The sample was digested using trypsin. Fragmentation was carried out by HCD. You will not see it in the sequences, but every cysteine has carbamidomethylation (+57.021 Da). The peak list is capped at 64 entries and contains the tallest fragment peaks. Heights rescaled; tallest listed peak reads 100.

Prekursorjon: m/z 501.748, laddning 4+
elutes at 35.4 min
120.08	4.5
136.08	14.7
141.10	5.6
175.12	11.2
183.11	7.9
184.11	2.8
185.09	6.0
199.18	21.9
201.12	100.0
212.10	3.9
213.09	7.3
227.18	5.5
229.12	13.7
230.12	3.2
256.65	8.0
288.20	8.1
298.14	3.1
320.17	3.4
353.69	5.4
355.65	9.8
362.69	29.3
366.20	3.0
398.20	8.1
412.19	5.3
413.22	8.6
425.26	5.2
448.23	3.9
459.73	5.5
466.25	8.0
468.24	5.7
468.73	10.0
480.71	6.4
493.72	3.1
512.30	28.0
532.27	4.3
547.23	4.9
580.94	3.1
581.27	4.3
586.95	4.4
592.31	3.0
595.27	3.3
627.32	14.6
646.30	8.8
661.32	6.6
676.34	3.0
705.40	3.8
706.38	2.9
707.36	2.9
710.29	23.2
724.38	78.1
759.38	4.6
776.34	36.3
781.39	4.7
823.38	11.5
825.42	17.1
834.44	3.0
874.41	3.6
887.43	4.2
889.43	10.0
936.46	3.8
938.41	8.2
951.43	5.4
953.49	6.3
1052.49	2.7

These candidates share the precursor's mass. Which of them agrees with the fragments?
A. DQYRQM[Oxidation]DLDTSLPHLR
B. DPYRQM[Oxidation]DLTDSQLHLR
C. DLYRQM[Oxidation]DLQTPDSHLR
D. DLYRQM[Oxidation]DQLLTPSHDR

DLYRQM[Oxidation]DLQTPDSHLR, listed as C.

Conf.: very strong, 99%
Peak annotations:
136.08: immonium Y
175.12: y1
185.09: int. PD-CO
201.12: a2
212.10: int. QT-H2O
213.09: int. PD
229.12: b2
230.12: int. QT
256.65: y4++
288.20: y2
320.17: int. YR
353.69: y6-H2O++
362.69: y6++
412.19: b6++
413.22: y7++
425.26: y3
448.23: int. YRQ
468.24: y8-H2O++
468.73: y8-NH3++
512.30: y4
547.23: int. RQM[Oxidation]D
581.27: b9-H2O++
595.27: int. YRQM[Oxidation]
627.32: y5
676.34: b5
724.38: y6
759.38: b6-CH4SO
823.38: b6
825.42: y7
874.41: b7-CH4SO
936.46: y8-NH3
938.41: b7
953.49: y8